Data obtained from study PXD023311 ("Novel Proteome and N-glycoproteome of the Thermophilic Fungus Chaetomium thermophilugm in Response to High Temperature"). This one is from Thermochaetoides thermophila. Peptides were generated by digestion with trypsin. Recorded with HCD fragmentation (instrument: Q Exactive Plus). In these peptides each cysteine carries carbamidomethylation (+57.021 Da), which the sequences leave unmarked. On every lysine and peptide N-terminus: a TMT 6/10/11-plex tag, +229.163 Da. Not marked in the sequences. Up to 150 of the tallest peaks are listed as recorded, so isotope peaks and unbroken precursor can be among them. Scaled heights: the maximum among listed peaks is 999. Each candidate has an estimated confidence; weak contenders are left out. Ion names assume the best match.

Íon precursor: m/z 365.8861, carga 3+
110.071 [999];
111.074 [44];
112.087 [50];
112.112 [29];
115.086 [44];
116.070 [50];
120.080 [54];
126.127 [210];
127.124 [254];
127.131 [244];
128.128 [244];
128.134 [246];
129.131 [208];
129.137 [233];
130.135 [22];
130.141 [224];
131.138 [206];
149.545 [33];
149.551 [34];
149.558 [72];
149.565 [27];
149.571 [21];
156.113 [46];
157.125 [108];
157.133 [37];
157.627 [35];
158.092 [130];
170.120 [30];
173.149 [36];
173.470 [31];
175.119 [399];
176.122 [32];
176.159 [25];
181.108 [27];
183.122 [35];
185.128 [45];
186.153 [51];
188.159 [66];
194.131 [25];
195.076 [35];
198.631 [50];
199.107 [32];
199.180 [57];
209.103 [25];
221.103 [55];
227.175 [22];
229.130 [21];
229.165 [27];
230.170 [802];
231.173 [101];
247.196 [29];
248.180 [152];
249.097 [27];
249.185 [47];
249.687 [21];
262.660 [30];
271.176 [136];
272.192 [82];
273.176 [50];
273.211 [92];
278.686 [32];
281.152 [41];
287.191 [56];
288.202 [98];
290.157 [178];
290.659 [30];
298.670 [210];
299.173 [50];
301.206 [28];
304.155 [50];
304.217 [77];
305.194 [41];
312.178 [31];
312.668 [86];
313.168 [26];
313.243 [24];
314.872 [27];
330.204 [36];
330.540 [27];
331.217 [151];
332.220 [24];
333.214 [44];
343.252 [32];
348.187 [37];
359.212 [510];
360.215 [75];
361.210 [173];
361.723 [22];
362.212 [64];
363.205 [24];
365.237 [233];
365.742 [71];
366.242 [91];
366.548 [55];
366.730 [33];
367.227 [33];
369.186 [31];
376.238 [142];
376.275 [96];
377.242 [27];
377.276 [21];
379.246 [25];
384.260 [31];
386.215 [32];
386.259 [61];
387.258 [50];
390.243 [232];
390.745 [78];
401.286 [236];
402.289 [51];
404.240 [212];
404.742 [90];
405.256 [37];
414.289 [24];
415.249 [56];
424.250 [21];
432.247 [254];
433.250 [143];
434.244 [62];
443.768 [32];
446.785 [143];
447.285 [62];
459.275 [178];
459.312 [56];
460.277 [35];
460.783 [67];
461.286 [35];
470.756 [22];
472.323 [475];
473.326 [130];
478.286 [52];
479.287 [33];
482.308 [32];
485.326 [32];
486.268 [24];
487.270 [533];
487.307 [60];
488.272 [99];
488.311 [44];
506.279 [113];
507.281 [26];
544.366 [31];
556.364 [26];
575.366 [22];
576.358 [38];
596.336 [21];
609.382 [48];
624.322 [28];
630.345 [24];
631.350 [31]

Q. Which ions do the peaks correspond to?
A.
175.119,y1 +R
288.202,y2 +I
401.286,y3 +L
472.323,y4 +A
609.382,y5 +H
305.194,y5^2+
359.212,b1 +E
487.270,b2 +Q
624.322,b3 +H
312.668,b3^2+
348.187,b4^2+ +A
158.092,y1-17
271.176,y2-17
384.260,y3-17
304.155,b3-17^2+
331.217,a1
459.275,a2
596.336,a3
157.133,int. AL-28
181.108,int. HA-28
185.128,int. AL
199.180,int. LI-28
209.103,int. HA
227.175,int. LI
110.071,H immonium
112.087,R-17 immonium
230.170,cleaved tag
126.127,tag reporter
127.124,tag reporter
127.131,tag reporter
128.128,tag reporter
128.134,tag reporter
129.131,tag reporter
129.137,tag reporter
130.135,tag reporter
130.141,tag reporter
131.138,tag reporter
111.074,H immonium isotope
176.122,y1 isotope
231.173,cleaved tag isotope
313.168,b3^2+ isotope
332.220,a1 isotope
360.215,b1 isotope
402.289,y3 isotope
460.277,a2 isotope
473.326,y4 isotope
488.272,b2 isotope

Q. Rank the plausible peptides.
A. EQHALIR
Confidence in the match: 99%